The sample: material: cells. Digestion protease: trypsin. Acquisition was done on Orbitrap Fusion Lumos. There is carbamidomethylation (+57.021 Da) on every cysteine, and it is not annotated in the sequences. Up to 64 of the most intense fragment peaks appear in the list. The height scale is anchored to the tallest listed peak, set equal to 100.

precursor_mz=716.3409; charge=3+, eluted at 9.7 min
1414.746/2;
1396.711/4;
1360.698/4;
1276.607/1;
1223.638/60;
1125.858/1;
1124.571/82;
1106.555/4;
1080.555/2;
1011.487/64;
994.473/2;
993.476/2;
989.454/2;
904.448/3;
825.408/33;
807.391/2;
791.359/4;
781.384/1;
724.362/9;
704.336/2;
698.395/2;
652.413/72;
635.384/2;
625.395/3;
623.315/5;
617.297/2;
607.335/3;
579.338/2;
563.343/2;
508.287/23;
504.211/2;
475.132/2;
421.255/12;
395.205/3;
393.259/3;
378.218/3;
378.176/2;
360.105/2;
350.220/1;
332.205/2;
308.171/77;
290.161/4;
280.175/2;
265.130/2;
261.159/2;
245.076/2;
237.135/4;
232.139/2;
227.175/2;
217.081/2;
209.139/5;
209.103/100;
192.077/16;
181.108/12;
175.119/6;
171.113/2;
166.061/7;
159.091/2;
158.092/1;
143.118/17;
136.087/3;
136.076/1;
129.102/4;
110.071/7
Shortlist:
  GIDEDDLLEDKLSGSNNANK - good
Modifications: none
Bond coverage: 6 of 19
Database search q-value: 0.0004
Observed mass: 2146.001 Da
Residues whose order the peaks leave open: G1-I2, D3-L8, E9-K11, G14-A18, N19-K20
Ion assignments: 129.102 y1-H2O, 143.118 a2, 171.113 b2, 261.159 y2, 704.336 y7, 791.359 y8, 904.448 y9, 1276.607 y12
Looks chimeric with: AHVLWTTDIYGR, 2+, precursor 716.37. Ions: 175.119 y1, 209.103 b2, 232.139 y2, 308.171 b3, 395.205 y3, 421.255 b4, 508.287 y4, 607.335 b5, 623.315 y5, 724.362 y6, 825.408 y7, 1011.487 y8, 1124.571 y9, 1223.638 y10, 1360.698 y11